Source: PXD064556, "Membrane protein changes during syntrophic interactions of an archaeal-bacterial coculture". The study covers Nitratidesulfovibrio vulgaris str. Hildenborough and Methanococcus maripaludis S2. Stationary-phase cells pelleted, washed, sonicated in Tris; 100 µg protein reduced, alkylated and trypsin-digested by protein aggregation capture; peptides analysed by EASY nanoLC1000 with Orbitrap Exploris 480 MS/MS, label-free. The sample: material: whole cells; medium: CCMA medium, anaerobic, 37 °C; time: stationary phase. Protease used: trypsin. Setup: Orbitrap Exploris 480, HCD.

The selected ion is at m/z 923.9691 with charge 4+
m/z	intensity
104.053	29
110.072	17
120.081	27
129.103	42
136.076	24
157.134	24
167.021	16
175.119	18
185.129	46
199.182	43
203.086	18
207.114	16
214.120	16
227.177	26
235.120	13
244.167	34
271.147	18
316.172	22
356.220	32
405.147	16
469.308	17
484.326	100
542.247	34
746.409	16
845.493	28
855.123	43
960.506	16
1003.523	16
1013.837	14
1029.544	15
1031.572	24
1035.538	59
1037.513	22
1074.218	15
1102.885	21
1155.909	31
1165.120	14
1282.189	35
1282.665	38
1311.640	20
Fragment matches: y_1+ (175.12) | y_4+ (484.33) | y_7+ (845.49) | y_8+ (1031.57) | y_20++ (1165.12) | y_22++ (1282.19) | y_22+++ (855.12) | y_27+++ (1035.54) | y_29+++ (1102.89) | b_2+ (185.13) | b_3+ (316.17) | a_2+ (157.13) | int(IL-CO) (199.18) | int(AM) (203.09) | int(IL) (227.18) | int(PH) (235.12) | int(MASD) (405.15) | int(PESLD) (542.25) | imm. M (104.05) | imm. H (110.07) | imm. F (120.08) | imm. Y (136.08)
Assignment: IAMASDPESLDPHMQLSGPILAYSHWVFDPLVR (0.90)
Modifications: none
Cleavages seen: 10 of 32
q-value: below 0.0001
Protein: Oligopeptide/dipeptide ABC transporter, periplasmic oligopeptide/dipeptide-binding protein (DVU_0169, Q72FP4)
Position in protein: 32-64
Order not fixed by the main ion series: I1-A2, S5-D6, P7-D11, P12-H13, M14-H25, V27-D29, P30-V32